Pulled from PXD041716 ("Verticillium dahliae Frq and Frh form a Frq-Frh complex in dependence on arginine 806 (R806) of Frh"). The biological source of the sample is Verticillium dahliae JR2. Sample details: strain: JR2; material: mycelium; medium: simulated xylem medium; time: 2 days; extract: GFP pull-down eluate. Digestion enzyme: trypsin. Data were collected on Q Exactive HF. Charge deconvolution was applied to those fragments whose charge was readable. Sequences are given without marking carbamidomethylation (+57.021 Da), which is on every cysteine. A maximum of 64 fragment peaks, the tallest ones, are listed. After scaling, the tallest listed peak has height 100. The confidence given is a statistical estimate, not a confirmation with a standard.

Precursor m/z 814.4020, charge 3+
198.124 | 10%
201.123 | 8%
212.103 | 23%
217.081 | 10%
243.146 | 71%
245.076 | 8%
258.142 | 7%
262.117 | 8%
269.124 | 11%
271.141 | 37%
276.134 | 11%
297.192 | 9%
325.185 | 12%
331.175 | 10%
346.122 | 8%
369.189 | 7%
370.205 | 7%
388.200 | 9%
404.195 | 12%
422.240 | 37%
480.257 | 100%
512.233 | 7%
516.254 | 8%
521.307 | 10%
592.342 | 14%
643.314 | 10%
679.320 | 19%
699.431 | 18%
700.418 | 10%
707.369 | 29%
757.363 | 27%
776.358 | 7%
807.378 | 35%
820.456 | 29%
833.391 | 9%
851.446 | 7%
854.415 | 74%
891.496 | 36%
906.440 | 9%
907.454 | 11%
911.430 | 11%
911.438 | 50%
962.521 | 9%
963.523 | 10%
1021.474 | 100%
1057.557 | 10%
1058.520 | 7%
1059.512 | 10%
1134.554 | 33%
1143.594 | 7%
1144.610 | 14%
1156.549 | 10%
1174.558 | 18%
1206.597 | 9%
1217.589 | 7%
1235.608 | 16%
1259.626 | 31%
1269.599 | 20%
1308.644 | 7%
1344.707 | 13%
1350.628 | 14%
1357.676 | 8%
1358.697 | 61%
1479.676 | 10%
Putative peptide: RPDFYQVDITDEAALDAVFQK
Conf.: 99%
Calculated mass: 2440.1911 Da
Cleavages seen: 16 of 20
Precursor neutral mass: 2440.184 Da
Ions assigned: 258.142 = y2-NH3 | 346.122 = internal TDE | 369.189 = b3 | 404.195 = b6^2 | 422.240 = y3 | 516.254 = b4 | 521.307 = y4 | 592.342 = y5 | 679.320 = b5 | 707.369 = y6 | 807.378 = b6 | 820.456 = y7 | 891.496 = y8 | 906.440 = b7 | 962.521 = y9 | 963.523 = y9 M+1 | 1021.474 = b8 | 1134.554 = b9 | 1206.597 = y11 | 1217.589 = b10-H2O | 1235.608 = b10 | 1350.628 = b11 | 1479.676 = b12